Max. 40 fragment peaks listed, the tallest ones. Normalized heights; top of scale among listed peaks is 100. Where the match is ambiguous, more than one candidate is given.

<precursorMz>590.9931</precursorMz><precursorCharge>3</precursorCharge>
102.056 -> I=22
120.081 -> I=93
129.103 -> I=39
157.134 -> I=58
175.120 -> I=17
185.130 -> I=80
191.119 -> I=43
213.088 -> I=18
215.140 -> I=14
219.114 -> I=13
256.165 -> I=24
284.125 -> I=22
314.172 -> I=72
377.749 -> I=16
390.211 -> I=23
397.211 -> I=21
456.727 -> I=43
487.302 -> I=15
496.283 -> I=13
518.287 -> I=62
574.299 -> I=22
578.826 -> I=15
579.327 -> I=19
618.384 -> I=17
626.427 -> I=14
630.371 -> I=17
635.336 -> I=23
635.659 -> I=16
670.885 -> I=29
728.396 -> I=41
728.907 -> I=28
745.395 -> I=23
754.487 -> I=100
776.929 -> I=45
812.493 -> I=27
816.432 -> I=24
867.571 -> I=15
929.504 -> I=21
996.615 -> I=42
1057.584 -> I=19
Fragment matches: 120.081: immonium F, 129.103: y1-H2O, 191.119: a2, 219.114: b2, 284.125: int APD, 397.211: int PDAL, 518.287: y14^3, 578.826: y10^2, 579.327: y10^2 iso1, 630.371: y5, 670.885: y12^2, 728.396: y13^2, 745.395: y6, 776.929: y14^2, 816.432: y7, 929.504: y8, 1057.584: y9
Candidate: FAPDALVQLADQARQK
Confidence: 99%
Modifications: none | Calculated mass: 1769.9424 Da | Precursor mass error: +8.5 ppm | Bond coverage: 9 of 15 | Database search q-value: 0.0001 | Source protein: Glycine--tRNA ligase beta subunit (glyS, A0A8S0VYY1) | Residues: 18-33 | Taxon: Acididesulfobacillus acetoxydans | Order not shown by the fragments: F1-A2, A5-L6, Q12-K16
Probably mixed in: ALALGEPLGLVK (2+), giving 185.130: b2, 256.165: b3, 626.427: y6, 812.493: y8, 996.615: y10

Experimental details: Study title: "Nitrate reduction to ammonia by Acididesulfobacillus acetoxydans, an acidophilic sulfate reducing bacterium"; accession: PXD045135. The sample analysed here came from Acididesulfobacillus acetoxydans. Experimental condition: strain: DSM 29876; material: cells; medium: anoxic basal medium with glycerol and yeast extract; time: mid-exponential phase; treatment: sulfate as electron acceptor (20 mM sulfate). The digest was prepared with trypsin. Measured on Orbitrap Exploris 480 (HCD).